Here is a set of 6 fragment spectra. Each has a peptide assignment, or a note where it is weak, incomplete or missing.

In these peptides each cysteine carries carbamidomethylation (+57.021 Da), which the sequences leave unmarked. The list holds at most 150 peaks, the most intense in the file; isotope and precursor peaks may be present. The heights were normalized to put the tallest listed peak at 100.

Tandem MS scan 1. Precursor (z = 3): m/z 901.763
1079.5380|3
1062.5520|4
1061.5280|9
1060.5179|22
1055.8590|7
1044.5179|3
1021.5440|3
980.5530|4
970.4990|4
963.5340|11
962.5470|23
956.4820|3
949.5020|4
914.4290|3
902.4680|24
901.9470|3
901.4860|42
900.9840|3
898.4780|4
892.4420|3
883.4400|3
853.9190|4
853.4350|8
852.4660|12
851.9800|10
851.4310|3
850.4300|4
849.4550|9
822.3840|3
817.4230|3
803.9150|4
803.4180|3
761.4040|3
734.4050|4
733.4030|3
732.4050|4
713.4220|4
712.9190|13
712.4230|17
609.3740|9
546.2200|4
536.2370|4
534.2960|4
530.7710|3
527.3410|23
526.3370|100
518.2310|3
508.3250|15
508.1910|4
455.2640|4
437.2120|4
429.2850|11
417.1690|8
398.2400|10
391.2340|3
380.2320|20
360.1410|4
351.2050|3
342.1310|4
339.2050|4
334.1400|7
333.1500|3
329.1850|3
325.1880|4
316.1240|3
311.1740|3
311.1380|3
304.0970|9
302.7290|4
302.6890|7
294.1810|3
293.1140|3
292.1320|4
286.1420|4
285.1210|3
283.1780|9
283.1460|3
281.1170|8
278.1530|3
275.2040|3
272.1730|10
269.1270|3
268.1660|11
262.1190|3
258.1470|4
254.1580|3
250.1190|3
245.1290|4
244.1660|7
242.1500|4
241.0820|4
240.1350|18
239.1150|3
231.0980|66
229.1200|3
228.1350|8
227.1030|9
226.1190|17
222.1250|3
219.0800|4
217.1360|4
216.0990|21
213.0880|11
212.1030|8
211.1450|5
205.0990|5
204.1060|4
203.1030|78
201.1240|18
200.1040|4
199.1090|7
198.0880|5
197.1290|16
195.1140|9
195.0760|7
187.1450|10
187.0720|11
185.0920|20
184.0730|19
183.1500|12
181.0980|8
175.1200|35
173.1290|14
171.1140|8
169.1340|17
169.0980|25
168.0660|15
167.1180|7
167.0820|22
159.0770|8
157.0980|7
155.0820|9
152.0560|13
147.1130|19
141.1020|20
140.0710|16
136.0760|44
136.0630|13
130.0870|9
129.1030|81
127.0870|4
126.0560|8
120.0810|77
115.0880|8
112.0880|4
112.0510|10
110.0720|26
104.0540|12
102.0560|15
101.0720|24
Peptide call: TEEGFMSQSIYEKLPAANT[+79.9663]PPGKK 90%
Assignments: y_1 147.1130 | y_2 275.2040 | y_4 429.2850 | y_5 526.3370 | y_8 892.4420 | y_10 1060.5179 | y_10++ 530.7710 | b_2 231.0980 | b_3 360.1410 | b_14++ 822.3840 | y_1-H2O 129.1030 | y_1-NH3 130.0870 | y_6-H3PO4 609.3740 | y_10-H3PO4 962.5470 | y_19-H3PO4++ 1021.5440 | b_2-H2O 213.0880 | b_3-H2O 342.1310 | b_5-H2O 546.2200 | a_2 203.1030 | internal-PAA 240.1350 | internal-PGK 283.1780 | internal-QSI-H2O 311.1740 | internal-QSI 329.1850 | internal-EGF 334.1400 | internal-PPGK 380.2320 | internal-IYEK 534.2960 | imm(Q) 101.0720 | imm(E) 102.0560 | imm(M) 104.0540 | imm(F) 120.0810 | imm(Y) 136.0760 | a_2 M+1 204.1060 | y_5 M+1 527.3410 | y_10 M+1 1061.5280

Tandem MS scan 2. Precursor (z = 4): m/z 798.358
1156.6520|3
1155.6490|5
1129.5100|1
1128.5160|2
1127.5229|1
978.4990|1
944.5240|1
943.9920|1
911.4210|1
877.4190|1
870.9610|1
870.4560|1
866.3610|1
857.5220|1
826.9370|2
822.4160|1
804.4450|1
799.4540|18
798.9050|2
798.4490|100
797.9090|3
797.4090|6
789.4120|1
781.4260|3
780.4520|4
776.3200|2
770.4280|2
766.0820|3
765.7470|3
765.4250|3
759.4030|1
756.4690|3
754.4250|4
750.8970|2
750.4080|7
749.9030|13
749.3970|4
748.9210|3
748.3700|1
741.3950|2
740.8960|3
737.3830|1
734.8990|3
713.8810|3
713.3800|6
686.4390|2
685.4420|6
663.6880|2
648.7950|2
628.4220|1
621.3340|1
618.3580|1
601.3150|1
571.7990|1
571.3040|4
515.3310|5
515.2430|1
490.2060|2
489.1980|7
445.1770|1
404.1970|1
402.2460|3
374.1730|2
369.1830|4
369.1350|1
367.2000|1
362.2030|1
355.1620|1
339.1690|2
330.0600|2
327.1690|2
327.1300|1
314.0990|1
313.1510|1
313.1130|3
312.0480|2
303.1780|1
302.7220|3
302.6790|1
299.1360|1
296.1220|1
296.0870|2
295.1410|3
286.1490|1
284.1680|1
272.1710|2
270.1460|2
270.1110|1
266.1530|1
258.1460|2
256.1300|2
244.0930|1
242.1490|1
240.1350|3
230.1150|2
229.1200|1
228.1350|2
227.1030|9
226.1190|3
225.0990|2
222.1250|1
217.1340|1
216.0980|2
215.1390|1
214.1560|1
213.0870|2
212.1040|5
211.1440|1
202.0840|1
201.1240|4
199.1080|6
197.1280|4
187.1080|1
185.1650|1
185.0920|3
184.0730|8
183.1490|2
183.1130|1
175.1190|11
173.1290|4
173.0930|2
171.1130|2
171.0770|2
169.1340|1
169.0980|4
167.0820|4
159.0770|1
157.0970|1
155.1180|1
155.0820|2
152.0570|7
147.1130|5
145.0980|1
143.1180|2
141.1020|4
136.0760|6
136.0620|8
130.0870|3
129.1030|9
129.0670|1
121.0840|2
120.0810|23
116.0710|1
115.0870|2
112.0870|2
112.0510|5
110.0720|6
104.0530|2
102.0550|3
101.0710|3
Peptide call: QTT[+79.9663]MMSNASDDTAIPEFDPNSTAGILVQR 40%; alternatively QTTMMS[+79.9663]NASDDTAIPEFDPNSTAGILVQR 30%; alternatively QTTMMSNAS[+79.9663]DDTAIPEFDPNSTAGILVQR 10%; alternatively QTTMMSNASDDT[+79.9663]AIPEFDPNSTAGILVQR 5%; alternatively none of these 15%
The fragments leave the site open.
Assignments (top candidate): y_1 175.1190 | y_3 402.2460 | y_4 515.3310 | y_6 685.4420 | y_7 756.4690 | y_8 857.5220 | y_11 1155.6490 | b_2 230.1150 | y_2-NH3 286.1490 | y_16-NH3++ 870.4560 | b_2-H2O 212.1040 | b_2-NH3 213.0870 | b_3-H3PO4 313.1510 | a_1 101.0710 | internal-AGI 242.1490 | internal-PNS 299.1360 | internal-DPN 327.1300 | internal-PEF 374.1730 | internal-PEFD 489.1980 | imm(E) 102.0550 | imm(M) 104.0530 | imm(R-NH3) 112.0870 | imm(F) 120.0810 | imm(F) M+1 121.0840 | internal-PEFD M+1 490.2060 | y_6 M+1 686.4390 | y_16-NH3++ M+1 870.9610 | y_11 M+1 1156.6520

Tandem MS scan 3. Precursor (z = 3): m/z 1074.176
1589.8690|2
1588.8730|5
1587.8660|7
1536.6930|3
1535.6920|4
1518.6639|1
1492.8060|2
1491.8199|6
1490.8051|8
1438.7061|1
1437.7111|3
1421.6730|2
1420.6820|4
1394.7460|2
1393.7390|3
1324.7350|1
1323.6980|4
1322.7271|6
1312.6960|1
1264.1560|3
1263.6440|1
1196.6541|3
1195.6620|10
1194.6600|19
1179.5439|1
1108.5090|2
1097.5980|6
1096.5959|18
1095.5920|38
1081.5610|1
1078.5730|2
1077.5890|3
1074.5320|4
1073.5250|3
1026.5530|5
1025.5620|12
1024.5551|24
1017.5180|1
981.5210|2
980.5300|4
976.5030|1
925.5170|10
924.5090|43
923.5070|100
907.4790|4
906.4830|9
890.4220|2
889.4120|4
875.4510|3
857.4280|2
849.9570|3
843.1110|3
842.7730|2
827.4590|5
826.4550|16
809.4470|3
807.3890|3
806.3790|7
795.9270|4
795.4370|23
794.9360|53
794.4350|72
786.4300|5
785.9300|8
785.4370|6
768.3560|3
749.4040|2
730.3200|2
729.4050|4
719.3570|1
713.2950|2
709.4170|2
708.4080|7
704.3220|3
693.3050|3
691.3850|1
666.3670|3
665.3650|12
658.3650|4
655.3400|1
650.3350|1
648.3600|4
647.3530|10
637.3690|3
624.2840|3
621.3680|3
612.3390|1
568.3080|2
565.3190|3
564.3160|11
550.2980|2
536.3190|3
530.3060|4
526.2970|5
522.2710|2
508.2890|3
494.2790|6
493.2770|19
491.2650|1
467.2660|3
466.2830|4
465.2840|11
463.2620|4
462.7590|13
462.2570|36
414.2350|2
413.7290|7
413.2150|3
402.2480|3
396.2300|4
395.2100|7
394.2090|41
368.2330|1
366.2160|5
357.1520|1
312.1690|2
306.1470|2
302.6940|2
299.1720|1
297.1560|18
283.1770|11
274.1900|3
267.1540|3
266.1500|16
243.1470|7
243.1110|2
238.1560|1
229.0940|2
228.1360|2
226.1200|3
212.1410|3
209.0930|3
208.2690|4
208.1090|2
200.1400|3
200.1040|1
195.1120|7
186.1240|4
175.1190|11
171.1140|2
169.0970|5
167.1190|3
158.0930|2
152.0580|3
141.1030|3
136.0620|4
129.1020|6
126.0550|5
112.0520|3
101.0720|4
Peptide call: KNS[+79.9663]TLS[+79.9663]ITSNANNQPPAQVATPPAQQQVR 55%; alternatively KNST[+79.9663]LS[+79.9663]ITSNANNQPPAQVATPPAQQQVR 20%; alternatively KNS[+79.9663]TLSITS[+79.9663]NANNQPPAQVATPPAQQQVR 10%; alternatively KNS[+79.9663]TLSIT[+79.9663]SNANNQPPAQVATPPAQQQVR 5%
The fragments leave the site open.
Assignments (top candidate): y_1 175.1190 | y_2 274.1900 | y_3 402.2480 | y_4 530.3060 | y_5 658.3650 | y_6 729.4050 | y_7 826.4550 | y_7++ 413.7290 | y_8 923.5070 | y_8++ 462.2570 | y_9 1024.5551 | y_10 1095.5920 | y_11 1194.6600 | y_12 1322.7271 | y_14 1490.8051 | y_15 1587.8660 | y_15++ 794.4350 | b_2 243.1470 | b_5 624.2840 | y_1-NH3 158.0930 | y_8-NH3 906.4830 | y_10-H2O 1077.5890 | y_10-NH3 1078.5730 | y_15-H2O++ 785.4370 | y_15-NH3++ 785.9300 | y_16-NH3++ 849.9570 | b_2-NH3 226.1200 | b_3-H3PO4 312.1690 | b_4-H3PO4 413.2150 | b_5-H3PO4 526.2970 | b_6-H3PO4 693.3050 | b_7-H3PO4 806.3790 | b_10-H3PO4 1108.5090 | b_11-H3PO4 1179.5439 | b_13-H3PO4++ 704.3220 | b_14-H3PO4 1535.6920 | b_14-H3PO4++ 768.3560 | internal-PA-CO 141.1030 | internal-PP-CO 167.1190 | internal-PA 169.0970 | internal-VA 171.1140 | internal-PP 195.1120 | internal-AQ 200.1040 | internal-QV-CO 200.1400 | internal-QV 228.1360 | internal-NN 229.0940 | internal-NQ 243.1110 | internal-PPA 266.1500 | internal-PAQ 297.1560 | internal-AQV 299.1720 | internal-NNQ 357.1520 | internal-QPPA 394.2090 | internal-PAQVA 467.2660 | internal-PPAQV 493.2770 | internal-PPAQQ 522.2710 | internal-PPAQVA 564.3160 | internal-PAQVAT 568.3080 | imm(Q) 101.0720 | internal-PPA M+1 267.1540 | internal-QPPA M+1 395.2100 | y_7++ M+1 414.2350 | y_8++ M+1 462.7590 | y_8++ M+2 463.2620 | internal-PPAQV M+1 494.2790 | internal-PPAQVA M+1 565.3190 | y_15-NH3++ M+1 786.4300 | y_15++ M+1 794.9360 | y_15++ M+2 795.4370 | b_7-H3PO4 M+1 807.3890 | y_7 M+1 827.4590 | y_8-NH3 M+1 907.4790 | y_8 M+1 924.5090 | y_8 M+2 925.5170 | y_9 M+1 1025.5620 | y_10 M+1 1096.5959 | y_10 M+2 1097.5980 | y_11 M+1 1195.6620 | y_14 M+1 1491.8199 | b_14-H3PO4 M+1 1536.6930 | y_15 M+1 1588.8730 | y_15 M+2 1589.8690

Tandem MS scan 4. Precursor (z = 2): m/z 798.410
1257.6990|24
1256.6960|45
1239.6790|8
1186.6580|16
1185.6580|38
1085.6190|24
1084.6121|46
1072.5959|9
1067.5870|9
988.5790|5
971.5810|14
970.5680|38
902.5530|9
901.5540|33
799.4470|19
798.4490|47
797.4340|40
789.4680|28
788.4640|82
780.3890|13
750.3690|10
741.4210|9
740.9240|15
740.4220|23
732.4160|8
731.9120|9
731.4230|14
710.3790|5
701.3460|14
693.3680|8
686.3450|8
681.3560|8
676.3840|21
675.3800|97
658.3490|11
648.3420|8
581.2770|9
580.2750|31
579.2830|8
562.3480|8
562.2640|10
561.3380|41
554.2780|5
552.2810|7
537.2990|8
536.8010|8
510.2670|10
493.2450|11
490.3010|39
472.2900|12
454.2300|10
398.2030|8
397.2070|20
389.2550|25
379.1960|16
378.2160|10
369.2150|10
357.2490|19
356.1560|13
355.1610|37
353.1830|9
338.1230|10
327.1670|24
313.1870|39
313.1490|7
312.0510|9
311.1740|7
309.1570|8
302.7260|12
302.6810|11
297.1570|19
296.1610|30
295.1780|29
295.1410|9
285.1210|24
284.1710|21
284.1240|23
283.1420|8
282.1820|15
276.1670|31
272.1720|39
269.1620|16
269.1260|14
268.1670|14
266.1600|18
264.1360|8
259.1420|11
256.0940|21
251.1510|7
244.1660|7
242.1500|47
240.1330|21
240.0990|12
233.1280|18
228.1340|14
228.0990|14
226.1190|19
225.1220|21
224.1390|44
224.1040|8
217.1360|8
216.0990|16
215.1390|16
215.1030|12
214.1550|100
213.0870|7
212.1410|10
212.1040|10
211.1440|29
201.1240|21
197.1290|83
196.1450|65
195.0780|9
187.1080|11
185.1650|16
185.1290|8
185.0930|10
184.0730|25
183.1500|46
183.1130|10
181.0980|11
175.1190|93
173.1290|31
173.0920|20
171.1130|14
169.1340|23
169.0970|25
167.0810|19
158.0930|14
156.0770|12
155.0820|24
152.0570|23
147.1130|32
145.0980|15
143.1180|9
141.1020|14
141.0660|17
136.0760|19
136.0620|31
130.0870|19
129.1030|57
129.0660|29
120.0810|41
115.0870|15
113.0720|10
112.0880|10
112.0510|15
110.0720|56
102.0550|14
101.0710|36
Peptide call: QLATNS[+79.9663]LLNATLTR 99%
Assignments: y_1 175.1190 | y_2 276.1670 | y_3 389.2550 | y_4 490.3010 | y_5 561.3380 | y_6 675.3800 | y_7 788.4640 | y_8 901.5540 | b_2 242.1500 | b_3 313.1870 | y_1-NH3 158.0930 | y_2-NH3 259.1420 | y_4-H2O 472.2900 | y_6-NH3 658.3490 | y_9-H3PO4 970.5680 | y_10-H3PO4 1084.6121 | y_11-H3PO4 1185.6580 | y_12-H3PO4 1256.6960 | b_2-H2O 224.1390 | b_2-NH3 225.1220 | b_3-H2O 295.1780 | b_3-NH3 296.1610 | b_4-NH3 397.2070 | b_5-H2O 510.2670 | b_7-H3PO4 710.3790 | a_1 101.0710 | a_2 214.1550 | imm(R-NH3) 112.0880 | y_6 M+1 676.3840 | y_7 M+1 789.4680 | y_8 M+1 902.5530 | y_10-H3PO4 M+1 1085.6190 | y_11-H3PO4 M+1 1186.6580 | y_12-H3PO4 M+1 1257.6990

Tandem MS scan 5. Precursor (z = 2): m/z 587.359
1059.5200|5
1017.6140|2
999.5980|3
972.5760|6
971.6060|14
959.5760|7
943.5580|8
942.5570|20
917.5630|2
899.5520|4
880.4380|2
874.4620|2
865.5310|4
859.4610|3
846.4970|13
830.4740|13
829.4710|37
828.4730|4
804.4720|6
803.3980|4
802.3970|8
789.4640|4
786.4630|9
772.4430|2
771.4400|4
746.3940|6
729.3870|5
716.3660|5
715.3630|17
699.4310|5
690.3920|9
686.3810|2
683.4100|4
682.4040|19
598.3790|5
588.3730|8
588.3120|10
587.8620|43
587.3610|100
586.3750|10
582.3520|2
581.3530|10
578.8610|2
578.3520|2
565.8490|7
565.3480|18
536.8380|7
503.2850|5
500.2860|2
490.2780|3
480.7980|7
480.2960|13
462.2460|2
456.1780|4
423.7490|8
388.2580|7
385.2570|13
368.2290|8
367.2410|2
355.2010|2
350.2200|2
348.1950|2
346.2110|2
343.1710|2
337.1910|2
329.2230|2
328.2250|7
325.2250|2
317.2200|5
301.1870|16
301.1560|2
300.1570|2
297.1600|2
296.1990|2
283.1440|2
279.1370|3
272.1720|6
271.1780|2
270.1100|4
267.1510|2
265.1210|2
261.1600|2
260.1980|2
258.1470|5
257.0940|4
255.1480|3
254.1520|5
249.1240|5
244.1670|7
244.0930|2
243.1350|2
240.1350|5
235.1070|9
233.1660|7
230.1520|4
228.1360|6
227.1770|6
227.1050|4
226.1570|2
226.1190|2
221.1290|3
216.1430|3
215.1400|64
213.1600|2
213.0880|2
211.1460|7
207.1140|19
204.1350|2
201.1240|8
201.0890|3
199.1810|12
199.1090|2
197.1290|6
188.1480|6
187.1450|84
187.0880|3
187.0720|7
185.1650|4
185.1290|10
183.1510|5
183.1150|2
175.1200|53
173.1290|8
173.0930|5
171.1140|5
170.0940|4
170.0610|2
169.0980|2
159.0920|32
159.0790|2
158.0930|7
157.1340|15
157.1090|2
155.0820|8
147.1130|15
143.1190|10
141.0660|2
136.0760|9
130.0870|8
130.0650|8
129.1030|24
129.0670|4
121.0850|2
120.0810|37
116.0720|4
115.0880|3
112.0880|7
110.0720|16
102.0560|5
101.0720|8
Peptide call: TLIFTGRPLR 99%
Assignments: y_1 175.1200 | y_3 385.2570 | y_5 598.3790 | y_6 699.4310 | y_6++ 350.2200 | y_7 846.4970 | y_7++ 423.7490 | y_8 959.5760 | y_8++ 480.2960 | y_9++ 536.8380 | b_2 215.1400 | b_3 328.2250 | b_7 789.4640 | b_9 999.5980 | y_1-H2O 157.1090 | y_1-NH3 158.0930 | y_2-NH3 271.1780 | y_3-NH3 368.2290 | y_5-NH3 581.3530 | y_6-NH3 682.4040 | y_7-H2O 828.4730 | y_7-NH3 829.4710 | y_8-NH3 942.5570 | b_2-H2O 197.1290 | b_7-H2O 771.4400 | a_2 187.1450 | a_9 971.6060 | parent-H2O++ 578.3520 | parent++ 587.3610 | internal-PL-CO 183.1510 | internal-LI-CO 199.1810 | internal-PL 211.1460 | internal-FT-CO 221.1290 | internal-LI 227.1770 | internal-IF-CO 233.1660 | internal-FT 249.1240 | internal-IF 261.1600 | internal-FTGR 462.2460 | imm(R-NH3) 112.0880 | imm(F) 120.0810 | imm(F) M+1 121.0850 | a_2 M+1 188.1480 | b_2 M+1 216.1430 | y_8++ M+1 480.7980 | y_5-NH3 M+1 582.3520 | parent++ M+1 587.8620 | y_6-NH3 M+1 683.4100 | b_7-H2O M+1 772.4430 | y_7-NH3 M+1 830.4740 | y_8-NH3 M+1 943.5580

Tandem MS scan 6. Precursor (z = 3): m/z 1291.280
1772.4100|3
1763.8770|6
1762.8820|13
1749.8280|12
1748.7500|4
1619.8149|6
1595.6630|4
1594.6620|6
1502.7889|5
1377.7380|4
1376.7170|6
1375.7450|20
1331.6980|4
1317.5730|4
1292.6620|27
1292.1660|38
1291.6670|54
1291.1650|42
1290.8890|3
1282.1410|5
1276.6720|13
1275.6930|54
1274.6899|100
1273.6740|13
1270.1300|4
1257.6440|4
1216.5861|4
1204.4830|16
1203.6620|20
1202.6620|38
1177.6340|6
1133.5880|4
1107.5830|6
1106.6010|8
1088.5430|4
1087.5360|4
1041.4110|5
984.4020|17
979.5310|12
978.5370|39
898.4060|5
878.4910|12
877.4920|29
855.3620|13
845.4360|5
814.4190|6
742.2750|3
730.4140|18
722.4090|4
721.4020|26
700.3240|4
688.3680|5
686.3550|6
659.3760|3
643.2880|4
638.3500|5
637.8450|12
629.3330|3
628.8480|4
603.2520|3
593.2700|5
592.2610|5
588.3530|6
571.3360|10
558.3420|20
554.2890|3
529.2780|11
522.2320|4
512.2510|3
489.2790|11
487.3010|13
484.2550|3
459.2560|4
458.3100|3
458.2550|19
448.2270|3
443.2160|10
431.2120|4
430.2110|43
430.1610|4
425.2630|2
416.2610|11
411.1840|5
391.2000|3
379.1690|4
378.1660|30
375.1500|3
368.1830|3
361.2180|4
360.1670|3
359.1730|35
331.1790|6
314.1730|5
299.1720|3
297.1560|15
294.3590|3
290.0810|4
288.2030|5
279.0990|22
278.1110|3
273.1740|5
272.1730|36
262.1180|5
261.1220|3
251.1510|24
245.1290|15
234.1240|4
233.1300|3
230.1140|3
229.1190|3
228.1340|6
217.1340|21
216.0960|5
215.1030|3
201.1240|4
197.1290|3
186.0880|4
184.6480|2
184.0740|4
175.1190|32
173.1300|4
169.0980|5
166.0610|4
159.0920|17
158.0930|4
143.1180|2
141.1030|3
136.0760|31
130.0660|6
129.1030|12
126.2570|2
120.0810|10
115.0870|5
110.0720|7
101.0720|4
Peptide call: IHCESDLEGYLNYPFNAVMGWTPAQTGVYAAQLR 99%
Assignments: y_1 175.1190 | y_2 288.2030 | y_3 416.2610 | y_4 487.3010 | y_5 558.3420 | y_6 721.4020 | y_8 877.4920 | y_9 978.5370 | y_10 1106.6010 | y_11 1177.6340 | y_12 1274.6899 | y_12++ 637.8450 | y_13 1375.7450 | y_13++ 688.3680 | b_2 251.1510 | b_3 411.1840 | b_6 742.2750 | b_7 855.3620 | b_8 984.4020 | b_9 1041.4110 | b_10 1204.4830 | b_11 1317.5730 | b_13 1594.6620 | y_1-NH3 158.0930 | y_12-NH3 1257.6440 | y_12-H2O++ 628.8480 | y_12-NH3++ 629.3330 | internal-PA-CO 141.1030 | internal-PA 169.0980 | internal-NA 186.0880 | internal-DL-CO 201.1240 | internal-PF-CO 217.1340 | internal-LN 228.1340 | internal-DL 229.1190 | internal-QT 230.1140 | internal-YP-CO 233.1300 | internal-FN-CO 234.1240 | internal-PF 245.1290 | internal-YP 261.1220 | internal-FN 262.1180 | internal-NY 278.1110 | internal-CE 290.0810 | internal-PAQ 297.1560 | internal-PFN 359.1730 | internal-MGW 375.1500 | internal-YLN 391.2000 | internal-PFNA 430.2110 | internal-NYPF 522.2320 | internal-PFNAV 529.2780 | imm(Q) 101.0720 | imm(H) 110.0720 | imm(F) 120.0810 | imm(Y) 136.0760 | imm(W) 159.0920 | internal-PFNA M+1 431.2120 | y_12++ M+1 638.3500 | y_6 M+1 722.4090 | y_8 M+1 878.4910 | y_12 M+1 1275.6930 | b_13 M+1 1595.6630

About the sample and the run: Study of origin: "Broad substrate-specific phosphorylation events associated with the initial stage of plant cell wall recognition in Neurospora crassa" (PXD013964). Sample source (organism): Neurospora crassa. Digestion protease: trypsin. Source instrument: Q Exactive.